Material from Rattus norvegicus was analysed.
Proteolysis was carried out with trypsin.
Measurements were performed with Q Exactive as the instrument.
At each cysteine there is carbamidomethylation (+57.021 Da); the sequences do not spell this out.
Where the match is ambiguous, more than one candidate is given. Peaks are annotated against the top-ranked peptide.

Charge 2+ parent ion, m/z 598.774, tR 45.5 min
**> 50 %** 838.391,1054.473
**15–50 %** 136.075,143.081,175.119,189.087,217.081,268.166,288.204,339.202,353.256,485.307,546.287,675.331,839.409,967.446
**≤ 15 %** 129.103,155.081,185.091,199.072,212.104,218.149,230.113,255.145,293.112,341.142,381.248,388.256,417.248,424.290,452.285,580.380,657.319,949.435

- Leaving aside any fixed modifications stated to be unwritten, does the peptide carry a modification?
  Nope.

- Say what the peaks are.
  175.12 → y1 +R
288.20 → y2 +I
417.25 → y3 +E
546.29 → y4 +E
675.33 → y5 +E
838.39 → y6 +Y
967.45 → y7 +E
1054.47 → y8 +S
143.08 → b2 +AA
230.11 → b3 +S
657.32 → y5-H2O
949.44 → y7-H2O
212.10 → b3-H2O
341.14 → b4-H2O
189.09 → SE-CO internal
199.07 → SE-H2O internal
217.08 → SE internal
293.11 → EY internal
136.08 → imm Y

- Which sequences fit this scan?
  AASEYEEEIR
Certainty: 99%
Also possible: none in contention